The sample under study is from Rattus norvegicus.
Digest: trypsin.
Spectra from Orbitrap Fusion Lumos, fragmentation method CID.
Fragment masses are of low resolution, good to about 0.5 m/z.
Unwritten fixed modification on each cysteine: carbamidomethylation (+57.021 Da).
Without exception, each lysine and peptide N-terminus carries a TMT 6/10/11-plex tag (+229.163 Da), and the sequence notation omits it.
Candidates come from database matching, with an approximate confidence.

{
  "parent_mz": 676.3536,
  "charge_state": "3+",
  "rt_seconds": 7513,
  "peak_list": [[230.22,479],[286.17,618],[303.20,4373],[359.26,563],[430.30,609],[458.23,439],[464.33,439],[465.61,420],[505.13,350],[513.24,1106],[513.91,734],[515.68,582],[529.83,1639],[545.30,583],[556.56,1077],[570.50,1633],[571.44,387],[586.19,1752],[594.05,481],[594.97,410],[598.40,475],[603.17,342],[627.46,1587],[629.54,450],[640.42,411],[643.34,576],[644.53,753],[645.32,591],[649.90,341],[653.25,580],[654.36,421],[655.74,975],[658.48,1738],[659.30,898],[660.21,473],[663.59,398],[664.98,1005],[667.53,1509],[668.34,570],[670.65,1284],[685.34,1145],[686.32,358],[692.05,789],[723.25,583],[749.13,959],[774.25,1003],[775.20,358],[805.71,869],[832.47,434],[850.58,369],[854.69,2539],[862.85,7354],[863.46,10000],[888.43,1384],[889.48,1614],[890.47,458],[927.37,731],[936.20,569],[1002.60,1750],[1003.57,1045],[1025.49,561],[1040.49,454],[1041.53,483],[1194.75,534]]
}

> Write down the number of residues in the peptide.
Its length is 15 residues.

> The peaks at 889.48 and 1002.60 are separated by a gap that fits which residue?
Observed difference: 113.12. Matching residue: leucine or isoleucine (L/I). Residue mass: 113.08.

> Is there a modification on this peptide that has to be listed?
No reportable modification.

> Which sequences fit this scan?
* VVQEFGLHNENLDQR: 0.99

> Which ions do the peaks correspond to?
303.20 -> y2; 774.25 -> y6; 888.43 -> y7; 1025.49 -> y8; 598.40 -> y10 2+; 685.34 -> b4; 832.47 -> b5; 889.48 -> b6; 1002.60 -> b7; 570.50 -> b8 2+; 627.46 -> b9 2+; 692.05 -> b10 2+; 749.13 -> b11 2+; 805.71 -> b12 2+; 862.85 -> b13 2+; 286.17 -> y2-NH3; 513.24 -> y8 2+ or y4-H2O; 670.65 -> parent-H2O 3+; 686.32 -> b4 iso1; 775.20 -> y6 iso1; 890.47 -> b6 iso1; 1003.57 -> b7 iso1

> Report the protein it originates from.
RNA uridylyltransferase (Tut7, A0A8I6GE00), residues 302 to 316.

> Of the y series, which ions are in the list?
y2, y6, y7, y8 and y10.